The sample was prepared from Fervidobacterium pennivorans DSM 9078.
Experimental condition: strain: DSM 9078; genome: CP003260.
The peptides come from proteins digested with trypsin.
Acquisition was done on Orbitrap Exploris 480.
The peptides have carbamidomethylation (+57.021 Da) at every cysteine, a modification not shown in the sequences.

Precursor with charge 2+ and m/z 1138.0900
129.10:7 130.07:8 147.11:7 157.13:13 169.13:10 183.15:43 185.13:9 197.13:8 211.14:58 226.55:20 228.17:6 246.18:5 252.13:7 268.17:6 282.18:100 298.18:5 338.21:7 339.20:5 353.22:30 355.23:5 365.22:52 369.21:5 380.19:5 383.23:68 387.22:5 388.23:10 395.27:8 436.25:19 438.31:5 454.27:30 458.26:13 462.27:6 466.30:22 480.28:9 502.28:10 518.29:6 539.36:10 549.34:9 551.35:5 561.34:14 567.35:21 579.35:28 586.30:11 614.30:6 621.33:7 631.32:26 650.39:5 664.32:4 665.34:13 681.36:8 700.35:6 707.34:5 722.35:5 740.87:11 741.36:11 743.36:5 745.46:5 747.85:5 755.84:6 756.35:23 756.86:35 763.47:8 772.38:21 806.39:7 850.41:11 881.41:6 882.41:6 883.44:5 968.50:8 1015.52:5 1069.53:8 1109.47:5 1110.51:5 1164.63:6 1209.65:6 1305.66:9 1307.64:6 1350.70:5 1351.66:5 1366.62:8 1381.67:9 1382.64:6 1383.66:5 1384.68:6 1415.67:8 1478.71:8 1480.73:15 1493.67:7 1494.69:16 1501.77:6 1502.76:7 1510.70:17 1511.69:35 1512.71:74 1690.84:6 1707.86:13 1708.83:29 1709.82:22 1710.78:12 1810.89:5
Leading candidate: AIPLATPVPPANSFW[Dioxidation]YNSAVK - 80%
Annotated peaks: 129.10 y1-18 | 147.11 y1 | 157.13 a2 | 185.13 b2 | 228.17 y2-18 | 246.18 y2 | 282.18 b3 | 298.18 int. TPV | 365.22 int. VPPA | 369.21 int. ATPV | 380.19 int. PPAN | 383.23 int. PLAT | 387.22 y4-17 | 395.27 b4 | 438.31 a5 | 462.27 int. PVPPA | 466.30 b5 | 480.28 int. PLATP | 518.29 y5 | 539.36 a6 | 549.34 b6-18 | 567.35 b6 | 579.35 int. PLATPV | 664.32 y6-17 | 681.36 y6 | 745.46 b8-18 | 747.85 y13-18(2+) | 756.86 y13(2+) | 763.47 b8 | 806.39 y14(2+) | 881.41 y7-18 | 882.41 y7-17 | 1415.67 y12 | 1494.69 y13-18 | 1512.71 y13 | 1690.84 y15-18 | 1708.83 y15